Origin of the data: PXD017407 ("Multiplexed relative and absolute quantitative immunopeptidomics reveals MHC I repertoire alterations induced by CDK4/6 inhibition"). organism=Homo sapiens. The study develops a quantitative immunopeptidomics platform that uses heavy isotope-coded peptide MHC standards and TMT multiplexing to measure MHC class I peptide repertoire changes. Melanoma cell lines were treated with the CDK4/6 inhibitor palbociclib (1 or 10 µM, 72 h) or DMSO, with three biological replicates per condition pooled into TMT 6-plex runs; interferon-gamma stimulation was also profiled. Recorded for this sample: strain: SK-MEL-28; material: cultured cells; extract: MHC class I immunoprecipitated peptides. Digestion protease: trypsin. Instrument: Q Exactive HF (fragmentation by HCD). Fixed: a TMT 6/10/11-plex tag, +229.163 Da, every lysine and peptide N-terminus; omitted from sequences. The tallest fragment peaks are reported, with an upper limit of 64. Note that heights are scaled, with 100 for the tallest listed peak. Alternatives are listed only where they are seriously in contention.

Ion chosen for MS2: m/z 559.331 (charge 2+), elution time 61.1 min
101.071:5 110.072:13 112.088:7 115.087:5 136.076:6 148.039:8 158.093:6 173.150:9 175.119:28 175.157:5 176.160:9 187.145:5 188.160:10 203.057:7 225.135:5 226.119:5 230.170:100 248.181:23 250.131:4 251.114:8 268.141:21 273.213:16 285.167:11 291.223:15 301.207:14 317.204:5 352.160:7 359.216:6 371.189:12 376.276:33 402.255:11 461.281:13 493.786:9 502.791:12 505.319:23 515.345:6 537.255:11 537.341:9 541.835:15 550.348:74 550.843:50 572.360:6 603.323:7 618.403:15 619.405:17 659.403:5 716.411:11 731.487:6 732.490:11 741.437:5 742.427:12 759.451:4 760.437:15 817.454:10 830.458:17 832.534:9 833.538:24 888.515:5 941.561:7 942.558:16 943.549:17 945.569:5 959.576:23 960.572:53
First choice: ATLGSGNLR
Posterior probability: 99%
Modifications: only the fixed ones
Monoisotopic mass: 1116.6454 Da
Intensity explained: 28%
Bonds covered: 8 of 8
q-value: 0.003
Termini: one end was not made by the enzyme
Order not shown by the fragments: none
Fragment ions:
y1: 175.119
y6: 603.323
y8: 817.454
b1: 301.207
b2: 402.255
b3: 515.345
b4: 572.360
b5: 659.403
b6: 716.411
b7: 830.458
b8: 943.549
y1-NH3: 158.093
a1: 273.213
Imm-R-NH3: 112.088
cleaved tag: 230.170